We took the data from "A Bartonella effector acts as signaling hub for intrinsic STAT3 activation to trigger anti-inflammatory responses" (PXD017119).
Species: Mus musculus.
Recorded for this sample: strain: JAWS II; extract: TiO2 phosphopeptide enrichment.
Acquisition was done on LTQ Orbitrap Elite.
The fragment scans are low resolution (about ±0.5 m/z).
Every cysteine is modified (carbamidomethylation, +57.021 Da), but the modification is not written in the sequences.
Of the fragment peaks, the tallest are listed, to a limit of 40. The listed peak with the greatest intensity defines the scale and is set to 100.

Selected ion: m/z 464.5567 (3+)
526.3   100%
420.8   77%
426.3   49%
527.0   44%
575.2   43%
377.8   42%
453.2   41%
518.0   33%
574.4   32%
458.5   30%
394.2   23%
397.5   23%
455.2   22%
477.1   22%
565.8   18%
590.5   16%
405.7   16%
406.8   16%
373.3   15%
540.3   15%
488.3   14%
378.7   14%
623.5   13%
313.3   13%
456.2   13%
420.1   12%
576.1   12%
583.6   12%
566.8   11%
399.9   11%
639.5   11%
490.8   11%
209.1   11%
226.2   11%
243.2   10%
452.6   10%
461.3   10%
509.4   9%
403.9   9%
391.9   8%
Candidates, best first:
  NKVS(ph)EEHDILK (prob. 0.99)
PTMs: phosphorylation on S4
Formula: C56H95N16O23P
Mass error: -0.8 ppm
Explained intensity: 33%
Bonds covered: 7 of 10
Protein: Hematopoietic lineage cell-specific protein (Hcls1, P49710)
Protein positions: 59-69
Protein's organism: Mus musculus
Neutral mass: 1390.648 Da
Identified fragments:
ion	m/z
y3	373.3
y4	488.3
y5++	313.3
y6++	377.8
y9++	575.2
y10++	639.5
b2	243.2
b7++	452.6
b10++	623.5
y10-H3PO4++	590.5
b7-H3PO4++	403.9
b8-H3PO4++	461.3
b9-H3PO4++	518.0
b10-H3PO4++	574.4
p-H2O+++	458.5